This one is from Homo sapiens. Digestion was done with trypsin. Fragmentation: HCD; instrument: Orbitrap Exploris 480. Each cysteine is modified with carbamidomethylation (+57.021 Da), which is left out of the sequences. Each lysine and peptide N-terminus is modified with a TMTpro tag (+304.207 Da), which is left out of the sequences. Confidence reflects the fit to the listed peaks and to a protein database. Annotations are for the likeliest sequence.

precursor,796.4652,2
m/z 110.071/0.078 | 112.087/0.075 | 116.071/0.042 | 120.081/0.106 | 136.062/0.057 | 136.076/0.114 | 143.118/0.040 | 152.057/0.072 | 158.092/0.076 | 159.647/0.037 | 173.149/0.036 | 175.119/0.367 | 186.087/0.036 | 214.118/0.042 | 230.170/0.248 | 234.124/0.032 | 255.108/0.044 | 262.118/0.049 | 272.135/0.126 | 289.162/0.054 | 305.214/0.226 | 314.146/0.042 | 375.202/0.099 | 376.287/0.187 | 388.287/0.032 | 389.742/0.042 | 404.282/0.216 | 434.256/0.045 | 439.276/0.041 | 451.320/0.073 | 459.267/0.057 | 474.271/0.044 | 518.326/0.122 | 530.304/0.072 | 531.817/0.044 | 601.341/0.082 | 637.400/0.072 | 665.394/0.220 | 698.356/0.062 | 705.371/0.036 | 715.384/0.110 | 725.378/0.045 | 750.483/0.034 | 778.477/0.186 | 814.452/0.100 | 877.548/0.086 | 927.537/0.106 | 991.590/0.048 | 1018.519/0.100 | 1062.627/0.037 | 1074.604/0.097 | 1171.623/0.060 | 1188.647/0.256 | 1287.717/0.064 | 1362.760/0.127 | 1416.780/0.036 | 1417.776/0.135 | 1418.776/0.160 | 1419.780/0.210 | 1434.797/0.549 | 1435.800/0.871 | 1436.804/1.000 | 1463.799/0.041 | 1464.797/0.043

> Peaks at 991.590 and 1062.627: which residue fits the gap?
The difference is 71.037, which corresponds to alanine (A), residue mass 71.037.

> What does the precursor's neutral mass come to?
1590.916 Da, found by subtracting 1.00728 from the m/z and multiplying the difference by 2.

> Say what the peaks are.
imm(R-NH3) 112.087; imm(F) 120.081; y_1-NH3 158.092; y_1 175.119; y_2-NH3 272.135; y_2 289.162; cleaved tag 305.214; NAAG internal 314.146; NFL internal 375.202; a_1 376.287; b_1 404.282; y_4 459.267; NFLV internal 474.271; b_2 518.326; y_5 530.304; y_6 601.341; a_3 637.400; b_3 665.394; y_7-NH3 698.356; y_7 715.384; a_4 750.483; b_4 778.477; y_8 814.452; b_5 877.548; y_9 927.537; b_6 991.590; b_7 1062.627; y_10 1074.604; y_11-NH3 1171.623; y_11 1188.647

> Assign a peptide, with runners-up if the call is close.
VNFLVNAAGINR
Chance of being right: 99%
Lower-ranked matches: none

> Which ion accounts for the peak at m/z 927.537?
The identity of the m/z 927.537 peak is y_9: the last 9 residues (LVNAAGINR), charge 1+.

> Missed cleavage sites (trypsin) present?
Count: 0.